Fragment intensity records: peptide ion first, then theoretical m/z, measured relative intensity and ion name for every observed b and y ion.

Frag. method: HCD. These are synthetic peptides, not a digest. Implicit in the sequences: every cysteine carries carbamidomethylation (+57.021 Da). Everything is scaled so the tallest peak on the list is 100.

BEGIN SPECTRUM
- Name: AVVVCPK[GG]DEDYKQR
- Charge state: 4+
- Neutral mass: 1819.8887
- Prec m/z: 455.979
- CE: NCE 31
# mass/charge, height, Annotation
171.113, 16, b2
175.119, 3, y1
216.140, 1, y3^2
270.181, 4, b3
297.672, 19, y4^2
303.178, 6, y2
355.185, 1, y5^2
399.195, 1, y8^3
419.706, 3, y6^2
431.272, 5, y3
431.546, 5, y9^3
477.220, 3, y7^2
484.889, 14, y10^3
517.912, 2, y11^3
594.336, 7, y4
598.289, 7, y8^2
646.815, 100, y9^2
709.363, 3, y5
726.830, 49, y10^2
776.365, 8, y11^2
838.405, 4, y6
953.432, 8, y7
1195.570, 2, y8
1292.623, 2, y9
END SPECTRUM

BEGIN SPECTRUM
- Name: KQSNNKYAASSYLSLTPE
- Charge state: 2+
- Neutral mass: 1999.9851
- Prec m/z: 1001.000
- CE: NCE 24
# mass/charge, height, Annotation
245.113, 44, y2
346.161, 15, y3
546.277, 2, y5
572.279, 1, b5
671.823, 2, b12^2
700.374, 3, b6
728.365, 5, b13^2
771.881, 7, b14^2
772.386, 3, y14^2
822.424, 5, y7
828.423, 18, b15^2
863.437, 2, b7
878.947, 100, b16^2
927.473, 3, b17^2
934.474, 3, b8
1005.511, 4, b9
1092.543, 2, b10
1342.639, 2, b12
1455.723, 4, b13
1542.755, 1, b14
1655.839, 4, b15
1756.886, 7, b16
END SPECTRUM

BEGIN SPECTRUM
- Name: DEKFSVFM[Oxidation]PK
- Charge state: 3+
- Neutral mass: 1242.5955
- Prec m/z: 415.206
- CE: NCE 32
# mass/charge, height, Annotation
147.113, 19, y1
244.166, 100, y2
245.077, 6, b2
269.638, 5, y4^2
373.172, 5, b3
391.201, 18, y3
500.270, 1, y8^2
520.240, 12, b4
538.269, 56, y4
607.272, 21, b5
637.338, 6, y5
706.341, 3, b6
724.370, 4, y6
871.438, 3, y7
END SPECTRUM

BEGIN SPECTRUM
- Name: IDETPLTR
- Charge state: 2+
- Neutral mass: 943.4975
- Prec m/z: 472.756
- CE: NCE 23
# mass/charge, height, Annotation
175.119, 4, y1
229.118, 67, b2
243.655, 6, y4^2
276.167, 3, y2
294.179, 1, y5^2
358.161, 21, b3
358.701, 1, y6^2
389.251, 2, y3
459.209, 24, b4
486.303, 94, y4
587.351, 39, y5
716.394, 100, y6
831.421, 88, y7
END SPECTRUM

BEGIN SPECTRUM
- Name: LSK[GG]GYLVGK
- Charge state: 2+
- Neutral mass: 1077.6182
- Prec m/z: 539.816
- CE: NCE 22
# mass/charge, height, Annotation
147.113, 18, y1
201.123, 37, b2
204.134, 63, y2
303.203, 28, y3
416.287, 12, y4
439.758, 76, y7^2
443.261, 24, b3
483.274, 100, y8^2
636.372, 67, y6
663.346, 10, b5
776.430, 18, b6
875.499, 57, b7
878.509, 40, y7
932.520, 12, b8
965.541, 37, y8
END SPECTRUM

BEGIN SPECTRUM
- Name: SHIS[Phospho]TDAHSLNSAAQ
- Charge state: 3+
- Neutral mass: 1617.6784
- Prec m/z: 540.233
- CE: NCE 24
# mass/charge, height, Annotation
147.076, 100, y1
218.114, 44, y2
225.098, 12, b2
338.182, 6, b3
508.695, 3, b9^2
565.237, 3, b10^2
622.259, 30, b11^2
665.775, 45, b12^2
701.293, 52, b13^2
721.255, 5, b6
736.812, 87, b14^2
END SPECTRUM

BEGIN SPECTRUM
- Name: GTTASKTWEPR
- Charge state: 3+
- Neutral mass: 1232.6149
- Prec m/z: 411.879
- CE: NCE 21
# mass/charge, height, Annotation
159.076, 14, b2
272.172, 17, y2
294.150, 1, y4^2
344.674, 2, y5^2
401.214, 4, y3
408.722, 3, y6^2
452.238, 22, y7^2
487.756, 33, y8^2
538.280, 100, y9^2
587.294, 6, y4
688.341, 7, y5
END SPECTRUM

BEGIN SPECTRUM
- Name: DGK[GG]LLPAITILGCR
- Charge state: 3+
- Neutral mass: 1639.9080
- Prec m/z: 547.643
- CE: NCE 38
# mass/charge, height, Annotation
175.119, 13, y1
253.131, 1, y4^2
335.150, 4, y2
369.711, 4, b6^2
392.171, 72, y3
405.229, 2, b7^2
415.194, 14, b3
505.255, 100, y4
528.278, 19, b4
618.339, 41, y5
641.362, 38, b5
719.387, 69, y6
738.414, 2, b6
809.452, 35, b7
832.471, 10, y7
903.508, 6, y8
922.536, 6, b8
1000.561, 4, y9
1023.583, 6, b9
END SPECTRUM

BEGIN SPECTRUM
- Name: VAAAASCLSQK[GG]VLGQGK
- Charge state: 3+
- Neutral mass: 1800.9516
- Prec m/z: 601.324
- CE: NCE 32
# mass/charge, height, Annotation
147.113, 33, y1
171.113, 100, b2
204.134, 44, y2
242.150, 45, b3
301.187, 7, y6^2
313.187, 16, b4
332.193, 14, y3
389.214, 85, y4
502.298, 67, y5
666.359, 15, y11^2
709.875, 28, y12^2
745.393, 26, y13^2
780.912, 22, y14^2
816.430, 36, y15^2
843.505, 33, y7
851.949, 15, y16^2
971.563, 17, y8
1058.595, 77, y9
1171.679, 34, y10
1331.710, 16, y11
END SPECTRUM

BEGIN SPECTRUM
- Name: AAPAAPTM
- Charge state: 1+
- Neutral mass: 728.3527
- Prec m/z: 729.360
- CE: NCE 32
# mass/charge, height, Annotation
240.134, 63, b3
251.106, 17, y2
311.171, 50, b4
348.159, 100, y3
382.208, 28, b5
419.196, 17, y4
479.261, 3, b6
587.286, 31, y6
END SPECTRUM

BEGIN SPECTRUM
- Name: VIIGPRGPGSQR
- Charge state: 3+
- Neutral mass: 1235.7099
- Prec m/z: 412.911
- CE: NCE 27
# mass/charge, height, Annotation
175.119, 1, y1
213.160, 7, b2
427.733, 4, y8^2
456.244, 21, y9^2
512.786, 100, y10^2
569.328, 12, y11^2
601.305, 1, y6
END SPECTRUM

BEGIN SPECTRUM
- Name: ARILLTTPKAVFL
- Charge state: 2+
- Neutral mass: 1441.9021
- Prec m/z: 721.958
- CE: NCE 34
# mass/charge, height, Annotation
132.102, 4, y1
228.146, 5, b2
279.170, 23, y2
341.230, 1, b3
378.239, 1, y3
454.314, 7, b4
497.824, 3, b9^2
533.343, 99, b10^2
567.398, 13, b5
582.877, 29, b11^2
656.411, 5, b12^2
668.445, 18, b6
674.424, 4, y6
769.493, 100, b7
866.546, 1, b8
994.641, 18, b9
1065.678, 11, b10
1164.746, 7, b11
END SPECTRUM

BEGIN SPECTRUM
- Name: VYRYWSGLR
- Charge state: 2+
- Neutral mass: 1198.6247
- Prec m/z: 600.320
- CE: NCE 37
# mass/charge, height, Annotation
175.119, 100, y1
263.139, 19, b2
345.224, 10, y3
419.240, 33, b3
432.257, 33, y4
469.254, 14, y7^2
550.785, 14, y8^2
582.303, 10, b4
618.336, 48, y5
768.383, 10, b5
781.399, 95, y6
855.415, 10, b6
912.436, 57, b7
1025.520, 19, b8
END SPECTRUM

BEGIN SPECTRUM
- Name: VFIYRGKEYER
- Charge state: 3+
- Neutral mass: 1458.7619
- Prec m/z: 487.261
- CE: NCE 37
# mass/charge, height, Annotation
175.119, 35, y1
247.144, 8, b2
304.162, 2, y2
467.225, 13, y3
469.246, 5, y7^2
550.778, 37, y8^2
596.267, 7, y4
607.320, 100, y9^2
680.854, 89, y10^2
724.362, 3, y5
781.384, 22, y6
END SPECTRUM